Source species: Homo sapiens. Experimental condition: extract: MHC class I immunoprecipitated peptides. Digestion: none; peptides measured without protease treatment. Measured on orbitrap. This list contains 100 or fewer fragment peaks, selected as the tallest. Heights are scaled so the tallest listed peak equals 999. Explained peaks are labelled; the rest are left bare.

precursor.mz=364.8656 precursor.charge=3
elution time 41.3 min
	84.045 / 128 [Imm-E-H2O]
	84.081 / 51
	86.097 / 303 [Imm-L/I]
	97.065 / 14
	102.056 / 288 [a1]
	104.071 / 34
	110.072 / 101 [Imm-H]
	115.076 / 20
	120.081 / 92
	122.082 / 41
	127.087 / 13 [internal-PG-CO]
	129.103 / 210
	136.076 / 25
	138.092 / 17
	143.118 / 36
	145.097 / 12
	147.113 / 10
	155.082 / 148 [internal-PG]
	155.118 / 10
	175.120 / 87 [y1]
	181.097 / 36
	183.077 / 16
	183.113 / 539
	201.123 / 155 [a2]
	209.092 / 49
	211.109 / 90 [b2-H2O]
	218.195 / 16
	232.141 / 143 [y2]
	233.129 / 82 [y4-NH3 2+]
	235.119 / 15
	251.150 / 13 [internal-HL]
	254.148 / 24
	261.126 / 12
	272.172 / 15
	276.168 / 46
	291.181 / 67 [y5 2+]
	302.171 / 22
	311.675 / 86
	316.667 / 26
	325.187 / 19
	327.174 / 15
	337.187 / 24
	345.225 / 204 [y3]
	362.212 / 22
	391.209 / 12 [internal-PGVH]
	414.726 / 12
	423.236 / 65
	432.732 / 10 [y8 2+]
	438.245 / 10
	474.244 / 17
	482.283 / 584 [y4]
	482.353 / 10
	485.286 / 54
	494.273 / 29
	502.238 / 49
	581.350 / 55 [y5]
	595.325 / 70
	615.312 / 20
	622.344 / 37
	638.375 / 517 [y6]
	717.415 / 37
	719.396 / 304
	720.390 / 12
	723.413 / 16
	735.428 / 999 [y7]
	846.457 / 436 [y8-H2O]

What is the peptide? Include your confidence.
EVEPGVHLGR, firm

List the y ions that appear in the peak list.
y1, y2, y3, y4, y5, y6, y7 and y8.